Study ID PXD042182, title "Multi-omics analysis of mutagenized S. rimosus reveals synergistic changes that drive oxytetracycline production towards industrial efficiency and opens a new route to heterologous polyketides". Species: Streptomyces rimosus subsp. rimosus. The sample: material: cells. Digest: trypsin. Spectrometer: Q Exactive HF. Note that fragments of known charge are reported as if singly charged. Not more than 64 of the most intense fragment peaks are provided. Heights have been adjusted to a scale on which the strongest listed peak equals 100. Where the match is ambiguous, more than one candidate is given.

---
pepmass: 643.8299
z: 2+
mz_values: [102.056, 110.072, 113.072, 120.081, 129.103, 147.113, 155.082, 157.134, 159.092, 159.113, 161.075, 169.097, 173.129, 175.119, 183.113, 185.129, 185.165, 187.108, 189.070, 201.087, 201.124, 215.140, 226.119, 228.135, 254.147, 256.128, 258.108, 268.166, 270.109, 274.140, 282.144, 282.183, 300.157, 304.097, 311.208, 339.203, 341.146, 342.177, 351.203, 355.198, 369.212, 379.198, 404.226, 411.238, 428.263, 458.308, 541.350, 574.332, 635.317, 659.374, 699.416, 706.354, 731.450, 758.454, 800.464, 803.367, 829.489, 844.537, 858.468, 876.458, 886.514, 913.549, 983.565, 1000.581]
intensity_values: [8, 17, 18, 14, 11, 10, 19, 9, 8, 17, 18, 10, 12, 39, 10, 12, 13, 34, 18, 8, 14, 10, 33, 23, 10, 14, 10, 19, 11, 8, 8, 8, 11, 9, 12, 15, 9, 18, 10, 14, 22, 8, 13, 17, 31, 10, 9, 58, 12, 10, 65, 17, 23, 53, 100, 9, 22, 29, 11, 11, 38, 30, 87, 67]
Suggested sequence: GMDPGALAGLAGTR
Confidence: secure, 99%
PTMs: none | Elemental formula: C53H91N17O18S | Matched intensity: 33% | Protein: Ski2-like helicase (SRIMR7_33485, A0ABY3ZA98) | Protein positions: 460-473 | Taxon: Streptomyces rimosus | Neutral mass: 1285.645 Da | Residues the ladder does not order: G1-M2, L7-A8, G9-L10, A11-T13
What each peak is:
161.075	a2+
175.119	y1+
189.070	b2+
226.119	int PGA
270.109	int DPG
304.097	b3+
339.203	int PGAL
341.146	int DPGA
404.226	y4+
574.332	y6+
635.317	parent-NH3++
758.454	y8+
829.489	y9+
886.514	y10+
983.565	y11+